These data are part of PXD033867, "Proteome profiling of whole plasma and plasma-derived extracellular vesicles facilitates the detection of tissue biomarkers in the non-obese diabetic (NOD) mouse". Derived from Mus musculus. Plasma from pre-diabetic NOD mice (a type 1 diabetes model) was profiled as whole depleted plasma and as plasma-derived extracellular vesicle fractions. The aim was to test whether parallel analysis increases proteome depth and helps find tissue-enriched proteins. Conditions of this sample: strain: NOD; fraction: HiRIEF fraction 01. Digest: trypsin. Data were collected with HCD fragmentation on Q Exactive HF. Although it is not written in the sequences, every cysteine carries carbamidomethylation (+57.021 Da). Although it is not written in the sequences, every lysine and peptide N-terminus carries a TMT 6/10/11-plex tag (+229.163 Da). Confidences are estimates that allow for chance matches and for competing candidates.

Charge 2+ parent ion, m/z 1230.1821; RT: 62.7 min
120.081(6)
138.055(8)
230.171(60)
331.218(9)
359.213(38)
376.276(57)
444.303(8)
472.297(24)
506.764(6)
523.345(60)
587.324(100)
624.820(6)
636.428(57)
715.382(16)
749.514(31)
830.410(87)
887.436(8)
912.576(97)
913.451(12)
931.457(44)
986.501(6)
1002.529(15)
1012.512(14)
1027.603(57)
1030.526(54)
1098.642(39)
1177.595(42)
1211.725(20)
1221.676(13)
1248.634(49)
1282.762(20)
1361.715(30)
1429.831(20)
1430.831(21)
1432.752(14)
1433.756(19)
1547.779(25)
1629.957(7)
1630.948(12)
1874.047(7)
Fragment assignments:
  376.276 y1+ +K
  523.345 y2+ +F
  636.428 y3+ +L
  749.514 y4+ +I
  912.576 y5+ +Y
  1027.603 y6+ +N[+0.9840]
  1098.642 y7+ +A
  1211.725 y8+ +L
  1282.762 y9+ +A
  1429.831 y10+ +F
  1629.957 y12+ +TV
  359.213 b1+ +E
  472.297 b2+ +L
  587.324 b3+ +D
  715.382 b4+ +Q
  830.410 b5+ +D
  931.457 b6+ +T
  1030.526 b7+ +V
  1177.595 b8+ +F
  1248.634 b9+ +A
  1361.715 b10+ +L
  1432.752 b11+ +A
  1547.779 b12+ +N[+0.9840]
  913.451 b6-H2O+
  1012.512 b7-H2O+
  331.218 a1+
  444.303 a2+
  1002.529 a7+
  120.081 immonium F
  230.171 whole tag
  1430.831 y10+ M+1
  1433.756 b11+ M+1
  1630.948 y12+ M+1
Best match: ELDQDTVFALAN[+0.9840]YILFK (confidence 0.99)
PTMs: deamidation on N12
Molecular formula: C110[13C]8H181N21[15N]2O33
Monoisotopic mass: 2458.3401 Da
Explained intensity: 96%
Bond coverage: 16 of 16
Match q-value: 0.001
Order not shown by the fragments: none